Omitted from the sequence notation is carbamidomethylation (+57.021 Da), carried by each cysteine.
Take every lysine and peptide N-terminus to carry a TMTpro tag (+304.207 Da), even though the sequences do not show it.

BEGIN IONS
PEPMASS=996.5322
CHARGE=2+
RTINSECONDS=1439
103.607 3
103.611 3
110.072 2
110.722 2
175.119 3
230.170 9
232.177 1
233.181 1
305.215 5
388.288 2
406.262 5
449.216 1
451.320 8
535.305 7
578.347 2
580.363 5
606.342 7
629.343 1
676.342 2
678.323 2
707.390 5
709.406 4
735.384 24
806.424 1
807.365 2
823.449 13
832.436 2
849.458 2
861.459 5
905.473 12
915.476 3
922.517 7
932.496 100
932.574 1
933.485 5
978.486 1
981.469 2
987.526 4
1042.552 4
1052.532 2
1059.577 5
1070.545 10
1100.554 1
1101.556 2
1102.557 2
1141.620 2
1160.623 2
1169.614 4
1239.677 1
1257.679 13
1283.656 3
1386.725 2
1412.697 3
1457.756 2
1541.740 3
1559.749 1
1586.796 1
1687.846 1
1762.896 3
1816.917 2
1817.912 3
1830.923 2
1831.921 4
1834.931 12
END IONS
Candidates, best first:
1. TEAEPTHVNEEK - firm, 99%
Mods: only the fixed ones | Molecular formula: C73[13C]14H140N18[15N]4O30 | Precursor error: +2.1 ppm | Explained intensity: 48% | Backbone bonds with an ion: 11 of 11 | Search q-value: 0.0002 | Source protein: A-kinase anchor protein 12 (AKAP12, Q02952) | Location: 1346-1357 | Observed mass: 1991.050 Da
Assignments:
* 451.320 = y1
* 580.363 = y2
* 709.406 = y3
* 823.449 = y4
* 922.517 = y5
* 1059.577 = y6
* 1160.623 = y7
* 1257.679 = y8
* 629.343 = y8++
* 1386.725 = y9
* 1457.756 = y10
* 1586.796 = y11
* 406.262 = b1
* 535.305 = b2
* 606.342 = b3
* 735.384 = b4
* 832.436 = b5
* 933.485 = b6
* 1070.545 = b7
* 1169.614 = b8
* 1283.656 = b9
* 1412.697 = b10
* 1541.740 = b11
* 806.424 = y4-NH3
* 1042.552 = y6-NH3
* 1239.677 = y8-H2O
* 915.476 = b6-H2O
* 1052.532 = b7-H2O
* 578.347 = a3
* 707.390 = a4
* 1141.620 = a8
* 987.526 = precursor-H2O++
* 678.323 = int PTHVNE
* 110.072 = imm H
* 305.215 = whole tag

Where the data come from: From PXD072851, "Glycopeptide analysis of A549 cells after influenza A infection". Recorded for this sample: organism: Homo sapiens; influenza A virus; strain: A549; material: cells; fraction: F14. The sample was digested using trypsin. For these spectra the fragmentation method was HCD.